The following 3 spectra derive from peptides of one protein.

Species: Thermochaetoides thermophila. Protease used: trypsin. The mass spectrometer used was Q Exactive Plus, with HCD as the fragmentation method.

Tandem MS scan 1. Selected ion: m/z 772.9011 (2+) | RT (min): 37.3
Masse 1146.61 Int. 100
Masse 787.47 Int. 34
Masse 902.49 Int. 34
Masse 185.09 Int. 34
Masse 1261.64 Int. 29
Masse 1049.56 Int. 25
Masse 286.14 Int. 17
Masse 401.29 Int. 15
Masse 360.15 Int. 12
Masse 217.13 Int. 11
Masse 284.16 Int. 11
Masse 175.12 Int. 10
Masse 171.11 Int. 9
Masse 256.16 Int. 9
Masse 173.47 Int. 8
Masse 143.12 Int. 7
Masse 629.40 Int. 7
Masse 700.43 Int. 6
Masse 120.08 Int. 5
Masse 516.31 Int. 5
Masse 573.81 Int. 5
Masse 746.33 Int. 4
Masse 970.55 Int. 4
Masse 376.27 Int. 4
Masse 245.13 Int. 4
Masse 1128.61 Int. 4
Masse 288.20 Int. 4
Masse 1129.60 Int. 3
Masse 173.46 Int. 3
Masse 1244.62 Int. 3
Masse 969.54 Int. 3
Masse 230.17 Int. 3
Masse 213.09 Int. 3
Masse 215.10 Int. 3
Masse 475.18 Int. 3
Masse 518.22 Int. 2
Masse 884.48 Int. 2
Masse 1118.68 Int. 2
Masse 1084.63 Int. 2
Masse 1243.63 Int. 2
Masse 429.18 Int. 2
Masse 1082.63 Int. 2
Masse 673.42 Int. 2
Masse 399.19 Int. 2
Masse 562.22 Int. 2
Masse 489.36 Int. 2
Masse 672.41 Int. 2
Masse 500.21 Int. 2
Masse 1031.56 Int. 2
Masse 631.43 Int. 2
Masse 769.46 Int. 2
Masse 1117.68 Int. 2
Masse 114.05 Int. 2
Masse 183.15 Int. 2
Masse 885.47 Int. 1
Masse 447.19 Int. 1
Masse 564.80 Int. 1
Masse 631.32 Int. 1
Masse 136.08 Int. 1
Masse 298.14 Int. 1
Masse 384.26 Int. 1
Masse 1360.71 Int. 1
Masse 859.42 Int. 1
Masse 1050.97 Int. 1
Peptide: [Acetyl]-AAVDPFDSALDLLR
Assignment confidence: high
Runners-up: none
Fragment ions:
175.12 y1
288.20 y2
401.29 y3
516.31 y4
629.40 y5
700.43 y6
787.47 y7
902.49 y8
1049.56 y9
1146.61 y10
573.81 y10²⁺
1261.64 y11
631.32 y11²⁺
1360.71 y12
114.05 b1
185.09 b2
284.16 b3
399.19 b4
384.26 y3-NH3
769.46 y7-H2O
884.48 y8-H2O
885.47 y8-NH3
1031.56 y9-H2O
1128.61 y10-H2O
564.80 y10-H2O²⁺
1243.63 y11-H2O
1244.62 y11-NH3
256.16 a3
143.12 internal AV-CO
171.11 internal AV
213.09 internal DP
215.10 internal VD
217.13 internal PF-CO
245.13 internal PF
286.14 internal AVD
360.15 internal DPF
447.19 internal PFDS
475.18 internal DPFD
518.22 internal PFDSA
120.08 imm(F)
Probable co-eluting peptide: [TMT6plex]-LVTEPAEIIPLFEAALK[TMT6plex] (3+, m/z 771.47): y1 376.27, y2 489.36, y4 631.43, b4 672.41, b7 969.54, y8 1117.68

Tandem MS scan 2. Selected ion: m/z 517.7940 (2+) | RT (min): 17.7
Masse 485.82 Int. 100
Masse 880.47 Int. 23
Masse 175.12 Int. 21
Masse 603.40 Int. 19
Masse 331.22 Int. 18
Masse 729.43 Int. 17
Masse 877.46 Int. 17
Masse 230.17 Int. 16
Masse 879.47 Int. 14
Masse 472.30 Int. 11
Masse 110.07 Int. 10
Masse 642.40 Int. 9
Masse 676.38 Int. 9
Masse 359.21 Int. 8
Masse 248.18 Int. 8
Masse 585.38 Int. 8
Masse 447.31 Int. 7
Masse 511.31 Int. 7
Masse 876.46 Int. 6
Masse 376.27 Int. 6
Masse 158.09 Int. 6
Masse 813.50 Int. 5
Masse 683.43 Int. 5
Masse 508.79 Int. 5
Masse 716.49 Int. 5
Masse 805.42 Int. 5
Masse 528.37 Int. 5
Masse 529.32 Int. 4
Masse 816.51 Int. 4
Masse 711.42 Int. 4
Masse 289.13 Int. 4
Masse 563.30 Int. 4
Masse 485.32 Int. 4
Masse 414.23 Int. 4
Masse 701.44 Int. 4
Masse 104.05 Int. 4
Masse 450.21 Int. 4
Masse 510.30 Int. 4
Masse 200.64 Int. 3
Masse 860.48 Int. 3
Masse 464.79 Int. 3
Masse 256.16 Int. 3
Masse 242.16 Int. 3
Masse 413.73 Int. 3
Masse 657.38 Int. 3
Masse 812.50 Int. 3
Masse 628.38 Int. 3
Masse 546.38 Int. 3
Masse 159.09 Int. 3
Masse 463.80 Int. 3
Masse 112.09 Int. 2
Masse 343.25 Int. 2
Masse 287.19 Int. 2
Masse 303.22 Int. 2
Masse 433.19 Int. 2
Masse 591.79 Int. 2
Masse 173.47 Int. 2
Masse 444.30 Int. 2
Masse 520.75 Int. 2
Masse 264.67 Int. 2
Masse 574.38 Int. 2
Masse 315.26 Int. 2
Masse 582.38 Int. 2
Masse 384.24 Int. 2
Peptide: [TMT6plex]-ELIGSMR
Assignment confidence: high
Runners-up: none
Fragment ions:
175.12 y1
450.21 y4
563.30 y5
676.38 y6
359.21 b1
472.30 b2
585.38 b3
642.40 b4
729.43 b5
860.48 b6
158.09 y1-NH3
289.13 y2-NH3
433.19 y4-NH3
711.42 b5-H2O
331.22 a1
444.30 a2
701.44 a5
508.79 p-H2O²⁺
104.05 imm(M)
112.09 imm(R-NH3)
230.17 cleaved tag

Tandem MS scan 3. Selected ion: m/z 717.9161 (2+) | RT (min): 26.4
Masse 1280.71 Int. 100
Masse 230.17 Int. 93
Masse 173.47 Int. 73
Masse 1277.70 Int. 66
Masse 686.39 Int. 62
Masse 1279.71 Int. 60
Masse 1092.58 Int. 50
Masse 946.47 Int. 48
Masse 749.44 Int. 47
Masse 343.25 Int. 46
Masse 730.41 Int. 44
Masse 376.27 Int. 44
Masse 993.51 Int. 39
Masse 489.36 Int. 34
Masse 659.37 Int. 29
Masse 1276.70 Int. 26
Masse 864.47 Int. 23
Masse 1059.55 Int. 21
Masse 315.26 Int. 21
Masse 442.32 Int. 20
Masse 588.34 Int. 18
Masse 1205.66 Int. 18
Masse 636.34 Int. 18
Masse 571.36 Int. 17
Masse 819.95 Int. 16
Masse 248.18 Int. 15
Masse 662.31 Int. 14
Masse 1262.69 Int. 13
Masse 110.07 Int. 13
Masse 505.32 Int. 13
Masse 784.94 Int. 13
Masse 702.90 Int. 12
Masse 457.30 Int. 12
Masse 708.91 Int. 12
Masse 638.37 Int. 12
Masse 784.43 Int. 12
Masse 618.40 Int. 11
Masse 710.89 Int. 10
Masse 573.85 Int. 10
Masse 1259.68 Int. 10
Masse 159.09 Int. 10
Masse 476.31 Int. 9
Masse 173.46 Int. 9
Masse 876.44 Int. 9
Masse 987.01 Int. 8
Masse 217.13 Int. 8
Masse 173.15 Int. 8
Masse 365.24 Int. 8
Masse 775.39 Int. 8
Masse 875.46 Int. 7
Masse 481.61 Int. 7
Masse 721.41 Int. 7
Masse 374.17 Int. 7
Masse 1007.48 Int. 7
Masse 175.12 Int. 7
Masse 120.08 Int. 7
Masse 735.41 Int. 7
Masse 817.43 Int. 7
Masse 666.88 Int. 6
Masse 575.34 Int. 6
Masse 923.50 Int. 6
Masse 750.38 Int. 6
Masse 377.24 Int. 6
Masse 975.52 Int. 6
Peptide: [TMT6plex]-LVEDMELK[TMT6plex]
Assignment confidence: high
Runners-up: none
Fragment ions:
376.27 y1
489.36 y2
618.40 y3
749.44 y4
864.47 y5
993.51 y6
1092.58 y7
343.25 b1
442.32 b2
571.36 b3
686.39 b4
817.43 b5
946.47 b6
1059.55 b7
315.26 a1
708.91 p-H2O²⁺
230.17 cleaved tag

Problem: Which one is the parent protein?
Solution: F-actin-capping protein subunit beta (CTHT_0053450, G0SDY5, Chaetomium thermophilum).

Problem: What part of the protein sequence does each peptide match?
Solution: AAVDPFDSALDLLR (2-15), LVEDMELK (234-241), ELIGSMR (279-285).

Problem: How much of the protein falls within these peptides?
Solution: Residues covered: 29; residues in the protein: 286; coverage: 10%.